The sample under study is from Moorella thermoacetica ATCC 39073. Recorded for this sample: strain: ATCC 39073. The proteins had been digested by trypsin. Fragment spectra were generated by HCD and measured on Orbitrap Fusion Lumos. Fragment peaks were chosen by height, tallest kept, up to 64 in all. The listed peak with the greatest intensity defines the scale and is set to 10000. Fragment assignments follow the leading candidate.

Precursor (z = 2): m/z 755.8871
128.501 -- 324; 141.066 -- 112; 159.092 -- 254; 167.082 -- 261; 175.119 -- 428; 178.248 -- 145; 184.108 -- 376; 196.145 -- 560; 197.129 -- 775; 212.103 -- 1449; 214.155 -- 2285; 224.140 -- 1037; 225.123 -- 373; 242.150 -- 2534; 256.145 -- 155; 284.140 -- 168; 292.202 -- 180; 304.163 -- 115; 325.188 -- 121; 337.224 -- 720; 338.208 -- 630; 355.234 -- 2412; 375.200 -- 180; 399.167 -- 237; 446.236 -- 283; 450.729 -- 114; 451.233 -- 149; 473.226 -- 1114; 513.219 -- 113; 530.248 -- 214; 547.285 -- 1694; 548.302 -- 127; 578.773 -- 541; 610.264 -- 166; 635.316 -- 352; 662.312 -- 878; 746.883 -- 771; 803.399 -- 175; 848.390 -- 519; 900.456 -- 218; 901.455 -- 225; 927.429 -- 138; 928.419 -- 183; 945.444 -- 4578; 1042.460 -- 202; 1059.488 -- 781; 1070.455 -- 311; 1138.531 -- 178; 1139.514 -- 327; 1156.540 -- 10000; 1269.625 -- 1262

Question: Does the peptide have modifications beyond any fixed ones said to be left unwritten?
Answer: No, there is none to report.

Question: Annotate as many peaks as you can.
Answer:
| m/z | ion |
|---|---|
| 1156.540 | y10 |
| 945.444 | y8 |
| 242.150 | b2 |
| 355.234 | b3 |
| 214.155 | a2 |
| 547.285 | y5 |
| 212.103 | int(PN) |
| 1269.625 | y11 |
| 473.226 | y8++ |
| 224.140 | b2-H2O |
| 662.312 | y6 |
| 1059.488 | y9 |
| 746.883 | p-H2O++ |
| 337.224 | b3-H2O |
| 338.208 | b3-NH3 |
| 578.773 | y10++ |
| 848.390 | y7 |
| 175.119 | y1 |
| 184.108 | int(PN-CO) |
| 225.123 | b2-NH3 |
| 635.316 | y11++ |
| 1139.514 | y10-NH3 |
| 446.236 | y4 |
| 159.092 | imm. W |
| 399.167 | int(PWD) |
| 530.248 | y9++ |
| 1042.460 | y9-NH3 |
| 928.419 | y8-NH3 |
| 375.200 | y3 |
| 1138.531 | y10-H2O |
| 284.140 | int(PW) |
| 610.264 | int(PNPWD) |
| 256.145 | int(PW-CO) |
| 927.429 | y8-H2O |
| 325.188 | int(LPN) |
| 304.163 | y2 |

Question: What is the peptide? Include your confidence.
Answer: QLLPNPWDTAAER - firm

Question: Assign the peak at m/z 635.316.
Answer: mz=635.316; ion=y11++; description=the last 11 residues (LPNPWDTAAER), charge 2+

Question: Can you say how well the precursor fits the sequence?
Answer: By calculation the m/z is 755.8861, which means an error of +1.4 ppm.